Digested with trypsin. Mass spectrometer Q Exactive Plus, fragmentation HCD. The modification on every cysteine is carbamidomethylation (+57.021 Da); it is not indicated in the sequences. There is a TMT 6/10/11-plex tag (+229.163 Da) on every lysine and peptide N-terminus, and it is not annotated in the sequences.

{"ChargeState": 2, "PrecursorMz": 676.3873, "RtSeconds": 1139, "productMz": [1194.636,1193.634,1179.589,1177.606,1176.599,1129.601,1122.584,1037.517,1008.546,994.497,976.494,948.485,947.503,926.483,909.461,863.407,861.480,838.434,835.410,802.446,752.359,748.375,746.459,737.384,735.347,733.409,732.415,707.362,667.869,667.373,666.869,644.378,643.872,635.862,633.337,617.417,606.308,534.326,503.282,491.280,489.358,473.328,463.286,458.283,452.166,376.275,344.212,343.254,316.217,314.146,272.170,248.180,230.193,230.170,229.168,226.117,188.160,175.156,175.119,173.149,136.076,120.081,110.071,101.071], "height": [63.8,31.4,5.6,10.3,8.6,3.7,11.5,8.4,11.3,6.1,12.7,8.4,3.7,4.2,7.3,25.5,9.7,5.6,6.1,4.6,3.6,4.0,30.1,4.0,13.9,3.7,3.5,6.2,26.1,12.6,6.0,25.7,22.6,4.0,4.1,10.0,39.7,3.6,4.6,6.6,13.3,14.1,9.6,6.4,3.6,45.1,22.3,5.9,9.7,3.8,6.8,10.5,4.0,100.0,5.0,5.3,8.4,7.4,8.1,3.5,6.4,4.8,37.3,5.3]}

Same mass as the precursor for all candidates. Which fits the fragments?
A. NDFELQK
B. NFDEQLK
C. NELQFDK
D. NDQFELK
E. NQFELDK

Option B.

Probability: 99%
Annotation: y1 (376.275) | y2 (489.358) | y3 (617.417) | y4 (746.459) | y5 (861.480) | y6 (1008.546) | b1 (344.212) | b2 (491.280) | b3 (606.308) | b4 (735.347) | b5 (863.407) | b6 (976.494) | a1 (316.217) | a2 (463.286) | a5 (835.410) | prec-H2O++ (667.373) | prec-NH3++ (667.869) | imm(Q) (101.071) | imm(F) (120.081) | intact tag (230.170)